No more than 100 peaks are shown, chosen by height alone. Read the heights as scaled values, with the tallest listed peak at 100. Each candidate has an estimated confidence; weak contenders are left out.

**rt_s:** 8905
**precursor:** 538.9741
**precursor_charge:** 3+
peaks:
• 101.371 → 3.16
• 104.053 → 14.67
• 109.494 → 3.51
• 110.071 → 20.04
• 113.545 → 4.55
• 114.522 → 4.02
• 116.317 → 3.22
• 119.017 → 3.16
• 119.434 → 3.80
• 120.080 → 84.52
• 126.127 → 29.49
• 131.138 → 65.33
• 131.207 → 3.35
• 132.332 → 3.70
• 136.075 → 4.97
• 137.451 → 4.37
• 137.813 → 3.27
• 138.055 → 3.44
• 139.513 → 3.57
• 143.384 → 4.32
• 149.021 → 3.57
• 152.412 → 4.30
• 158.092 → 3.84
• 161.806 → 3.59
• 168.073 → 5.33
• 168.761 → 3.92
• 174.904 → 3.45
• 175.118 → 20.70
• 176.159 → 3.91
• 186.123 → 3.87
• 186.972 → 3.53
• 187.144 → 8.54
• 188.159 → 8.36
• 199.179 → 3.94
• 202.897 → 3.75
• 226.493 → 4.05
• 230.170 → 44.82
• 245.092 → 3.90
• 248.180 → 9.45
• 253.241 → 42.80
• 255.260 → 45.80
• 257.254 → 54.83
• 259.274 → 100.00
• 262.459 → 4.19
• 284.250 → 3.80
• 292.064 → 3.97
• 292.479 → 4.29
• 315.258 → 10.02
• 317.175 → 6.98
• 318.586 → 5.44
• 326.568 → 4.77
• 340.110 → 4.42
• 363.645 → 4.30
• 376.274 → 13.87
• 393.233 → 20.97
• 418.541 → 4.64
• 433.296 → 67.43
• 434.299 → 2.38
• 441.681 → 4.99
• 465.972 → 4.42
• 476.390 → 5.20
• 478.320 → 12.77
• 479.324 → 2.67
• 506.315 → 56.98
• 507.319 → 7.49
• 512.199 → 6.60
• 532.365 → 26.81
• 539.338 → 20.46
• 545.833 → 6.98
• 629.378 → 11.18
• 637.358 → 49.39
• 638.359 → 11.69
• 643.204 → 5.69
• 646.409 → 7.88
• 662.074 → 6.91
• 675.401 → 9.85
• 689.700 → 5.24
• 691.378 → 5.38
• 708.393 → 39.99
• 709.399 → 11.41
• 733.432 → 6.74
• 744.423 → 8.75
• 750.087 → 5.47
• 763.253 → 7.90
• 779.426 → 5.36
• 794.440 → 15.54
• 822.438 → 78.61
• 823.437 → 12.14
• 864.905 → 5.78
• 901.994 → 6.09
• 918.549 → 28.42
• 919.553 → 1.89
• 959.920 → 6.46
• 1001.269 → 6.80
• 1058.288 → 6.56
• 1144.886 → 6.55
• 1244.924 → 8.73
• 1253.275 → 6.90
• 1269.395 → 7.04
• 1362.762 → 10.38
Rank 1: [+229.1629]-YIMANFNVGK[+229.1629] (0.99)
PTMs: a TMT 6/10/11-plex tag on the N-terminus and a TMT 6/10/11-plex tag on K10
Formula: C69[13C]8H121N15[15N]2O18S
Theoretical neutral mass: 1613.9005 Da
Mass error: -0.0 ppm
Matched intensity: 50%
Cleavages seen: 9 of 9
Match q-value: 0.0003
Residues whose order the peaks leave open: none
Assigned peaks: 376.27 y1; 433.30 y2; 532.37 y3; 646.41 y4; 393.23 b1; 506.32 b2; 637.36 b3; 708.39 b4; 822.44 b5; 629.38 y4-NH3; 478.32 a2; 794.44 a5; 104.05 imm M; 120.08 imm F; 136.08 imm Y; 230.17 intact tag; 126.13 reporter; 131.14 reporter; 434.30 y2 iso1; 479.32 a2 iso1; 507.32 b2 iso1; 638.36 b3 iso1; 709.40 b4 iso1; 823.44 b5 iso1

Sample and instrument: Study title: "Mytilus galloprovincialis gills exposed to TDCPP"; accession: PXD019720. The sample was obtained from Mytilus galloprovincialis. Mediterranean mussels were exposed for 7 and 28 days to seawater (control), an acetone solvent control, or 10 µg/L of the flame retardant TDCPP, and their gill proteomes were compared. Gill protein pools from the six treatments were labelled with TMT 6-plex, with one pool per treatment in each of three multiplexed experiments. Each experiment was split into eight high-pH reversed-phase fractions. The sample: run type: fraction series; material: gills; mixed conditions: control, solvent control (acetone) and TDCPP 10 µg/L at 7 and 28 days; extract: high pH reversed-phase peptide fraction; fraction: fraction 8. Cleavage enzyme: trypsin. The peptides were measured on LTQ Orbitrap Elite.